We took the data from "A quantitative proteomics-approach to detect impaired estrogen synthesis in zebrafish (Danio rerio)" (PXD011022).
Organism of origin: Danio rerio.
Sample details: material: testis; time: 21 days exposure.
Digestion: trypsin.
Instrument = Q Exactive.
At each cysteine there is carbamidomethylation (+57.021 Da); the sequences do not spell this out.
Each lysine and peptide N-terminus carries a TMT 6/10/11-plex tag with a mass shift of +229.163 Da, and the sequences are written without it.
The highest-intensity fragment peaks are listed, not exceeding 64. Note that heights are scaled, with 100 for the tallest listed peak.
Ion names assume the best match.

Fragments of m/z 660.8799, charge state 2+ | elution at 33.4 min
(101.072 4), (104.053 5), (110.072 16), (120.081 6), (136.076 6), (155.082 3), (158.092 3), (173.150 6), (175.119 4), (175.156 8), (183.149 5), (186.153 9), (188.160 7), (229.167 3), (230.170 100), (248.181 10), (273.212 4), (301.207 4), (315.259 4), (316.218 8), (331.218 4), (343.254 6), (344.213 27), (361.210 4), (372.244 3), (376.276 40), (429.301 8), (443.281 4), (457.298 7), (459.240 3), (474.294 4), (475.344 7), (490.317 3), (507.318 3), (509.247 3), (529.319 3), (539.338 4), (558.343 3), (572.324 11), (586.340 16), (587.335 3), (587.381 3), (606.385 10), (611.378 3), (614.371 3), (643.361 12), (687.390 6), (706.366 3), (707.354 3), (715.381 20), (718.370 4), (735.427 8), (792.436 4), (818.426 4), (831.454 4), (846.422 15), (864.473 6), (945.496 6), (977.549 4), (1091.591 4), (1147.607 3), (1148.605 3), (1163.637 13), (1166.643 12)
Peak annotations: y1 376.276, y2 475.344, y3 606.385, y4 735.427, y5 864.473, y6 977.549, b1 344.213, b2 457.298, b3 586.340, b4 715.381, b5 846.422, b6 945.496, a1 316.218, a2 429.301, a3 558.343, a4 687.390, a5 818.426, imm M 104.053, cleaved tag 230.170
Top candidate: NLEEMVK
Certainty: high
Chemical formula: C52[13C]8H103N11[15N]2O17S
Error: -5.5 ppm
Explained intensity: 56%
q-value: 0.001
Order not shown by the fragments: none